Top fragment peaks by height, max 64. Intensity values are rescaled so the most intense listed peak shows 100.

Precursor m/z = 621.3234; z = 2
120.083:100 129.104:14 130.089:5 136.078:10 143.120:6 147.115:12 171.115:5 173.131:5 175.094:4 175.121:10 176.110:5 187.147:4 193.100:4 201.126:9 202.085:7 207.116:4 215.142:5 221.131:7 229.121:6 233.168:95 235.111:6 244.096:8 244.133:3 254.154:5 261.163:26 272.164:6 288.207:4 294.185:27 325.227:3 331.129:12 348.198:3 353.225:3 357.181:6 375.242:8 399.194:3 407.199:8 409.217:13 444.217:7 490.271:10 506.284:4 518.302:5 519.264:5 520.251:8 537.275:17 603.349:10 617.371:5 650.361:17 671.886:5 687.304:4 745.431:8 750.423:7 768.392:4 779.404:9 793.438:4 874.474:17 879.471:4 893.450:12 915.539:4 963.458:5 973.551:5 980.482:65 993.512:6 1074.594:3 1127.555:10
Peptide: FTNEFIN(deam)SIR
Match probability: 0.95
Next best: -
Theoretical neutral mass: 1240.6088 Da
Precursor mass error: +18.9 ppm
Share of listed intensity explained: 23%
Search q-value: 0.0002
Protein: Chromosomal replication initiator protein DnaA (dnaA, A0A1D2KLJ2)
Protein's organism: Brochothrix thermosphacta
Annotation: imm. F (120.08); y(1) (175.12); a(2) (221.13); y(2) (288.21); y(3) (375.24); y(4) (490.27); y(5) (603.35); y(6) (750.42); y(7) (879.47); y(8) (993.51)

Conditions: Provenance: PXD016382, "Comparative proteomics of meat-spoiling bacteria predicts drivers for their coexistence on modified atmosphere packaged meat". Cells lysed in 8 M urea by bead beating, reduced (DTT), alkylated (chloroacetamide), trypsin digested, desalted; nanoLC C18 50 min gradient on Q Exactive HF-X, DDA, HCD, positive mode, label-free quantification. Sample conditions: material: bacterial cells; medium: meat simulation medium; time: exponential growth phase. The digestion used trypsin. For these measurements the instrument was Q Exactive HF-X and fragmentation was done by HCD.